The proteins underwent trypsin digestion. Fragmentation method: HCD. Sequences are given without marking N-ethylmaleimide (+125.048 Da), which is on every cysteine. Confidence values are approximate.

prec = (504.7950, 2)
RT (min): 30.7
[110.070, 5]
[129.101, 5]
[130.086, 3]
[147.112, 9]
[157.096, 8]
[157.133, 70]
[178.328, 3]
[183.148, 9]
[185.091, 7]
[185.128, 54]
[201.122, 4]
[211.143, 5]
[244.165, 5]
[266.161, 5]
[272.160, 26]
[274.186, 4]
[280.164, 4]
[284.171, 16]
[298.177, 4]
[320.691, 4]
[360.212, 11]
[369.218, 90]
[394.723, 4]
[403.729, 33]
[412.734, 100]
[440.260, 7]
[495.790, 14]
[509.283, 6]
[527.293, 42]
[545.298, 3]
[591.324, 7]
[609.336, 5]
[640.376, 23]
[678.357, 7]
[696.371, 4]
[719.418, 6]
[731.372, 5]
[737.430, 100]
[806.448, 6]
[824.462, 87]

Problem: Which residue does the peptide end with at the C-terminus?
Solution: That is lysine (K).

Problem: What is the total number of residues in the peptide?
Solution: 10 residues in total.

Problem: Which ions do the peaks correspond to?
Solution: y7 = 737.430, y8(2+) = 412.734, y8 = 824.462, a2 = 157.133, b2 = 185.128, y5 = 527.293, y8-H2O(2+) = 403.729, b3 = 272.160, y6 = 640.376, y2 = 284.171, precursor-H2O(2+) = 495.790, y7-H2O(2+) = 360.212, int PI-CO = 183.148, y1 = 147.112, int GV = 157.096, y4 = 440.260, int PISGVH = 591.324, int SP = 185.091, y5-H2O = 509.283, y7-H2O = 719.418, y8-H2O = 806.448, immonium H = 110.070, y2-H2O = 266.161, y1-H2O = 129.101, int PI = 211.143, a3 = 244.165, y6(2+) = 320.691, int LS = 201.122, int LSP = 298.177, int LSP-H2O = 280.164, y1-NH3 = 130.086

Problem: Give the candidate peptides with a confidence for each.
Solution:
1) ALSPISGVHK | almost certain, 99%

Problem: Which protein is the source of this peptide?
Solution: Saccharopine dehydrogenase NADP binding domain-containing protein (FGENESH: predicted gene_9.234, A0A0K3CK17, Rhodotorula toruloides), residues 208 to 217.